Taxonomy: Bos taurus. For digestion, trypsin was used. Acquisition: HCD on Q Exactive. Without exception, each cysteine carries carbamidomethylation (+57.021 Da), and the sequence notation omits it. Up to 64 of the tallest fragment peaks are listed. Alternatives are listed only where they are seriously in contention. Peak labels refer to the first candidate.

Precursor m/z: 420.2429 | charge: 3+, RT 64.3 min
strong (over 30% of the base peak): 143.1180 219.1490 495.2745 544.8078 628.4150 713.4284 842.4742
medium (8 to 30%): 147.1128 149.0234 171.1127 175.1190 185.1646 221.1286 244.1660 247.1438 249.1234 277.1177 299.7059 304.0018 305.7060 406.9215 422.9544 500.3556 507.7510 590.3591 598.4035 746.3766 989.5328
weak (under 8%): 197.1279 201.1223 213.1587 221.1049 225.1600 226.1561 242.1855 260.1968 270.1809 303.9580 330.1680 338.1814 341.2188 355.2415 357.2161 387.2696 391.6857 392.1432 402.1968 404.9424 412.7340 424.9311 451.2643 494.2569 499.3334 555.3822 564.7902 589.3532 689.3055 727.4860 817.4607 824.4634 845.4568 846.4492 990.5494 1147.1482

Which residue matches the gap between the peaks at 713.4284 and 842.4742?
The peaks are 129.0458 apart, matching glutamate (E) with residue mass 129.0426.

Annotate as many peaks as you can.
143.12,a2
495.27,y8(2+)
842.47,y7
219.15,internal-VF-CO
713.43,y6
544.81,y9(2+)
598.40,y5
171.11,b2
185.16,internal-IV-CO
244.17,y2
249.12,internal-FE-CO
247.14,internal-VF
989.53,y8
299.71,y5(2+)
277.12,internal-FE
147.11,y1
213.16,internal-IV
499.33,y4
412.73,y7-H2O(2+)
824.46,y7-H2O
392.14,internal-FED
197.13,internal-VP
270.18,b3
226.16,y2-H2O
357.22,y6(2+)
242.19,a3

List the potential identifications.
#1 GIVFEDVRVPK: very strong

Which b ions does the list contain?
b2 and b3.

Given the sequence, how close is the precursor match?
The error is -1.0 ppm relative to the theoretical m/z of 420.2433.

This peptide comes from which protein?
Medium-chain specific acyl-CoA dehydrogenase, mitochondrial (ACADM, Q3SZB4), residues 249 to 259.

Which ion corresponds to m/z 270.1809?
m/z 270.1809 represents b3, namely the first 3 residues (GIV), charge 1+.